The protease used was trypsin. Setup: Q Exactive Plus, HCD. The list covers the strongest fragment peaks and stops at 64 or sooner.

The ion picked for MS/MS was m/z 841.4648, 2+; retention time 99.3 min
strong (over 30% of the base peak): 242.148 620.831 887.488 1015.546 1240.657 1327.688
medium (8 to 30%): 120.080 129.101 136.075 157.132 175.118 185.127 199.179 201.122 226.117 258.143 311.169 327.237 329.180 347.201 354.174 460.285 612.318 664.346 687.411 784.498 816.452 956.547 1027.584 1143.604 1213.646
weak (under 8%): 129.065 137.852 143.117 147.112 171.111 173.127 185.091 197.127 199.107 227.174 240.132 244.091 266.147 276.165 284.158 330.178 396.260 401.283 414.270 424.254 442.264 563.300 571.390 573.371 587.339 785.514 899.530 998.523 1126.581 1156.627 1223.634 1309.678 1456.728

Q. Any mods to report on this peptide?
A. No, none.

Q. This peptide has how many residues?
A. A total of 16 residues.

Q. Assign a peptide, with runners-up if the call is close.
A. LAGLSPQQAENLIATR
How sure: almost certain, 99%

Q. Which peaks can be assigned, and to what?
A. {"129.065": "internal-AG", "143.117": "internal-GL-CO", "157.132": "a2", "171.111": "internal-GL", "173.127": "internal-LS-CO", "175.118": "y1", "185.091": "internal-SP", "185.127": "b2", "201.122": "internal-LS", "226.117": "internal-PQ", "240.132": "internal-GLS-H2O", "242.148": "b3", "244.091": "internal-EN", "258.143": "internal-GLS", "276.165": "y2", "329.180": "internal-AGLS", "330.178": "y3-NH3", "347.201": "y3", "354.174": "internal-PQQ", "414.270": "a5", "424.254": "b5-H2O", "442.264": "b5", "460.285": "y4", "563.300": "y10-H2O²⁺", "573.371": "y5", "612.318": "y11-NH3²⁺", "620.831": "y11²⁺", "664.346": "y12²⁺", "687.411": "y6", "816.452": "y7", "887.488": "y8", "998.523": "y9-NH3", "1015.546": "y9", "1126.581": "y10-NH3", "1143.604": "y10", "1223.634": "y11-NH3", "1240.657": "y11", "1309.678": "y12-H2O", "1327.688": "y12"}
Probably mixed in: ILDEGQAGDNVGLLLR/2 at m/z 841.96, with b2 227.174, y3 401.283, y5 571.390, y7 784.498, y8 899.530, y9 956.547, y10 1027.584, y14 1456.728